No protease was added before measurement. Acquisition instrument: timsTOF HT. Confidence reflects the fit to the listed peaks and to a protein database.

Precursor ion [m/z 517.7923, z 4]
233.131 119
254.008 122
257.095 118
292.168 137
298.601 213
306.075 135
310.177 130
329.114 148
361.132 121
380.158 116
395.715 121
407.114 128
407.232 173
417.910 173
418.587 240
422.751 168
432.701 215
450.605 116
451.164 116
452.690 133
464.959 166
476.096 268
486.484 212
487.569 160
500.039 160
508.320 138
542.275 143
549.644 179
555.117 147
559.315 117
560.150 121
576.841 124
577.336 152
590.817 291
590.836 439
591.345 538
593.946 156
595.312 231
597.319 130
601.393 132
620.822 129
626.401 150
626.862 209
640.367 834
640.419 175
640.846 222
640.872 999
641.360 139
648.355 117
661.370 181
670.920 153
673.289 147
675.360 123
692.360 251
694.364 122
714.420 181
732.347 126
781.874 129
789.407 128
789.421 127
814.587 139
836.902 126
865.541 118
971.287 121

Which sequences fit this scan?
TTRKKIHEWVPPSTPYK (prob. 99%)

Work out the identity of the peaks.
| m/z | ion |
|---|---|
| 292.168 | y2-H2O |
| 310.177 | y2 |
| 407.232 | y3 |
| 590.836 | b9(2+) |
| 595.312 | y5 |
| 640.367 | b10(2+) |
| 640.872 | b10(2+) M+1 |
| 641.360 | b16(3+) |
| 692.360 | y6 |
| 789.421 | y7 |
| 865.541 | b7 |